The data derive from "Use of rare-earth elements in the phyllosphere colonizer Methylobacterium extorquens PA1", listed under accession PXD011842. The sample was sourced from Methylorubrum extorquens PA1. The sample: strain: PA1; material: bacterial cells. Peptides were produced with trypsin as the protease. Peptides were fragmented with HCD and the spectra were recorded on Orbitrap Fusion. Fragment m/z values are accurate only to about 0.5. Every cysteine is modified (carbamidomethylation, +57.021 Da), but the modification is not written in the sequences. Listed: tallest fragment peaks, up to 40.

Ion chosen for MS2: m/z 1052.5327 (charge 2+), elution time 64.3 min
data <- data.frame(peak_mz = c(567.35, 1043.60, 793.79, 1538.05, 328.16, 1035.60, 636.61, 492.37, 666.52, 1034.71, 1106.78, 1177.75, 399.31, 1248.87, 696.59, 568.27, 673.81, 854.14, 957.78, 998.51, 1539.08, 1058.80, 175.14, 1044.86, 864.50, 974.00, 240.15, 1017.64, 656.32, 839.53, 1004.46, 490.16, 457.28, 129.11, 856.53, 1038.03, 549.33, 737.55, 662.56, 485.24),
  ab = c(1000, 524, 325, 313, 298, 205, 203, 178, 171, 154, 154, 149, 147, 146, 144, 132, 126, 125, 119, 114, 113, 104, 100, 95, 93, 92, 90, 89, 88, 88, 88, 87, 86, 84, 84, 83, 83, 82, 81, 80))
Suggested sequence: KQDLNAWAAGAGIAAVPAAHDG
Match confidence: firm, 99%
Competing matches: -
Formula: C92H142N28O29
Error: +0.5 ppm
Cleavages seen: 11 of 21
Observed mass: 2103.051 Da
What each peak is:
| m/z | ion |
|---|---|
| 240.15 | b2-NH3 |
| 328.16 | y3 |
| 399.31 | y4 |
| 457.28 | a4 |
| 485.24 | b4 |
| 490.16 | y11++ |
| 549.33 | y6-H2O |
| 567.35 | y6 |
| 568.27 | y6 isotope |
| 666.52 | y7 |
| 737.55 | y8 |
| 839.53 | b7-NH3 |
| 856.53 | b7 |
| 957.78 | b20++ |
| 998.51 | b9 |
| 1043.60 | precursor-H2O++ |
| 1106.78 | y13 |
| 1177.75 | y14 |
| 1248.87 | y15 |
| 1538.05 | b16 |
| 1539.08 | b16 isotope |